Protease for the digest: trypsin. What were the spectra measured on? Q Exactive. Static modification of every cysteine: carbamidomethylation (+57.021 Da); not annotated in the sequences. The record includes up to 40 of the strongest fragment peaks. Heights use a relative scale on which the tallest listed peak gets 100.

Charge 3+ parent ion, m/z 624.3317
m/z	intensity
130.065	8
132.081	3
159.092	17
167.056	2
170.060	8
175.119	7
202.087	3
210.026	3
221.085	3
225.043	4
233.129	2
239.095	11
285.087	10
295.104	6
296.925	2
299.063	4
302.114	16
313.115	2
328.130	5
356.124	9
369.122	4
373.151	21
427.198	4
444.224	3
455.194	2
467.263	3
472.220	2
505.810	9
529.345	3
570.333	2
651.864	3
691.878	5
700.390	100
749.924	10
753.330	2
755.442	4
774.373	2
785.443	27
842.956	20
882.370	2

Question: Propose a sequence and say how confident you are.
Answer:
1. WDAVPYEVRPEAGLLR - almost certain

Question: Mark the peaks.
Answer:
159.092,Imm-W
175.119,y1
302.114,b2
373.151,b3
444.224,a4
472.220,b4
505.810,y9 2+
529.345,y5
570.333,y10 2+
651.864,y11 2+
691.878,y12-NH3 2+
700.390,y12 2+
749.924,y13 2+
755.442,y7
785.443,y14 2+
842.956,y15 2+

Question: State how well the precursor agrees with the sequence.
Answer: Referenced to the computed m/z of 624.3319, the error is -0.2 ppm.

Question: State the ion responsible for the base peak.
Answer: m/z 700.390: y12 2+, the last 12 residues (PYEVRPEAGLLR), charge 2+.